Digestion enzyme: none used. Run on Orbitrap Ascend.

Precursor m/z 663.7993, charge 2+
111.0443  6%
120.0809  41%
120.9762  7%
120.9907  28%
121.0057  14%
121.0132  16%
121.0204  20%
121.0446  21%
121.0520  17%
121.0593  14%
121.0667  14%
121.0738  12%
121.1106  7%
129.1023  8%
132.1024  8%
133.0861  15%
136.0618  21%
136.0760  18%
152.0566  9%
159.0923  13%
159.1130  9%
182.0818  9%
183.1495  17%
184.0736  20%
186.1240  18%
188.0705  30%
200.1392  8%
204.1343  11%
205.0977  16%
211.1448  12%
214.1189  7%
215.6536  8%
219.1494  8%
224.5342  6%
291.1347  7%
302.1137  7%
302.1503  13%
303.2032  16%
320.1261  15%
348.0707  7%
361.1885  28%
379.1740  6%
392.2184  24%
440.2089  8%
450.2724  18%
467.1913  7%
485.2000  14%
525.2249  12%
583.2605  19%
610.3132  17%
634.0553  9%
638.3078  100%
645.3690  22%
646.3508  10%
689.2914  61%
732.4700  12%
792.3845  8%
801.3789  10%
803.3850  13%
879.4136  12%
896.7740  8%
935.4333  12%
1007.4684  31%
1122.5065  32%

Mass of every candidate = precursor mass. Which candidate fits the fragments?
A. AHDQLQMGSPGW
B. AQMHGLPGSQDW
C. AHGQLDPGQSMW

Answer: B, AQMHGLPGSQDW. b and y ions matched in the spectrum: 2 for A, 10 for B and 2 for C.

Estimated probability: 0.99
Labelled peaks: 638.3078 = b6+; 689.2914 = y6+; 1122.5065 = b11+; 1007.4684 = b10+; 610.3132 = a6+; 205.0977 = y1+; 320.1261 = y2+; 485.2000 = int(PGSQD); 159.0923 = W immonium; 879.4136 = b9+; 525.2249 = b5+; 792.3845 = b8+; 440.2089 = b9++; 302.1137 = y2-H2O+